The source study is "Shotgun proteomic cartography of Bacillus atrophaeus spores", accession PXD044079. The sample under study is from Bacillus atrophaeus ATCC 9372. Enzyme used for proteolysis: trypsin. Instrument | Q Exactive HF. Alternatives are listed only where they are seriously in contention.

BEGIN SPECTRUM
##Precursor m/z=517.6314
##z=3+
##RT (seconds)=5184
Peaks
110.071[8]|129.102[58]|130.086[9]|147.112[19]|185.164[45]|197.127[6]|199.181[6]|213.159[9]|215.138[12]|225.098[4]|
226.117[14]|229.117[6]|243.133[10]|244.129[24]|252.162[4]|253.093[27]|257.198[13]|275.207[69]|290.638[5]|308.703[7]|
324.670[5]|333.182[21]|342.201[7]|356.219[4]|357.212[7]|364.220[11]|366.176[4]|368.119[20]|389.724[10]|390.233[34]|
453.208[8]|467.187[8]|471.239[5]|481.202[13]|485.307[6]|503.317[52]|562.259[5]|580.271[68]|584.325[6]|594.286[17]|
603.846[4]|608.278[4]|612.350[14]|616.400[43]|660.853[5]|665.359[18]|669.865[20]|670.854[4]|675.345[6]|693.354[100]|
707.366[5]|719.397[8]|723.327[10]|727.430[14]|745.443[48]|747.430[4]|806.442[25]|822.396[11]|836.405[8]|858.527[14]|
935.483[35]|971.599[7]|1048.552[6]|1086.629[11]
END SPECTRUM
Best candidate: LVDHDIIEILDKK, confident
Modified residues: none
Calculated monoisotopic mass: 1549.8716 Da
Explained intensity: 85%
Backbone bonds with an ion: 12 of 12
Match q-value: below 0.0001
Organism: Bacillus atrophaeus
Precursor neutral mass: 1549.872 Da
Stretches of unproven order: none
Assignments: 110.071 immonium H, 129.102 y1-H2O, 130.086 y1-NH3, 147.112 y1, 185.164 a2, 213.159 b2, 215.138 internal IE-CO, 225.098 internal DH-CO, 229.117 internal DI, 243.133 internal IE, 244.129 internal DK, 252.162 y4²⁺, 253.093 internal DH, 257.198 y2-H2O, 275.207 y2, 290.638 b5²⁺, 308.703 y5²⁺, 342.201 internal DII, 356.219 internal IIE, 357.212 internal LDK, 364.220 y6-H2O²⁺, 366.176 internal HDI, 368.119 internal DHD, 390.233 y3, 467.187 internal VDHD, 481.202 internal DHDI, 485.307 y4-H2O, 503.317 y4, 562.259 b5-H2O, 580.271 b5, 612.350 y10²⁺, 616.400 y5, 660.853 y11-H2O²⁺, 665.359 a6, 669.865 y11²⁺, 675.345 b6-H2O, 693.354 b6, 719.397 y12²⁺, 727.430 y6-H2O, 745.443 y6, 806.442 b7, 858.527 y7, 935.483 b8, 1086.629 y9